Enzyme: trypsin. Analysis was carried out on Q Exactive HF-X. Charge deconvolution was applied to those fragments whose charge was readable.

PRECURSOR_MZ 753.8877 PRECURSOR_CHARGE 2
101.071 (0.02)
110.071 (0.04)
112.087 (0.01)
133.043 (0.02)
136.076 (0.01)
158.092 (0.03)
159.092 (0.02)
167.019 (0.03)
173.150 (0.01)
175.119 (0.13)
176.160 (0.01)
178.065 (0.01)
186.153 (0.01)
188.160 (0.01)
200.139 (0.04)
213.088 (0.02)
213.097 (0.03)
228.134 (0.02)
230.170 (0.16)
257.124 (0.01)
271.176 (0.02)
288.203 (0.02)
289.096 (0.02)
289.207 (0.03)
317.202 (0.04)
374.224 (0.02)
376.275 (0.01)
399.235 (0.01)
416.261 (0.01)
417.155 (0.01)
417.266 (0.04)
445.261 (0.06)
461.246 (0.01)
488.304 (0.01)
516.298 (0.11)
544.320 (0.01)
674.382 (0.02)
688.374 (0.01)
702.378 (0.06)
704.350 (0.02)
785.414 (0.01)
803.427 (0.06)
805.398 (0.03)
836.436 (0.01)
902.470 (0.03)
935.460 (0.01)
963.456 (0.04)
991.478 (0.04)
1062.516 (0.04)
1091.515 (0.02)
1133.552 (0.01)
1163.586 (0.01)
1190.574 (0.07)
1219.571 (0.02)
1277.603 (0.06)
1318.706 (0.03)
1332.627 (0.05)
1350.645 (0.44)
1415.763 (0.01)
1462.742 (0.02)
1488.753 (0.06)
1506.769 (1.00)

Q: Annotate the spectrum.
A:
175.119,y1
288.203,y2
416.261,y3
544.320,y4
704.350,y5
805.398,y6
991.478,y7
1062.516,y8
1133.552,y9
1190.574,y10
317.202,b1
374.224,b2
445.261,b3
516.298,b4
702.378,b5
803.427,b6
963.456,b7
1091.515,b8
1219.571,b9
158.092,y1-NH3
271.176,y2-NH3
399.235,y3-NH3
785.414,b6-H2O
289.207,a1
417.266,a3
488.304,a4
674.382,a5
935.460,a7
1506.769,parent
417.155,int C[Carbamidomethyl]QQ
101.071,Imm-Q
112.087,Imm-R-NH3
133.043,Imm-C(cam)
159.092,Imm-W
230.170,intact tag

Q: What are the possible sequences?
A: {"[TMT6plex]-SGAAWTC[Carbamidomethyl]QQLR": "99%"}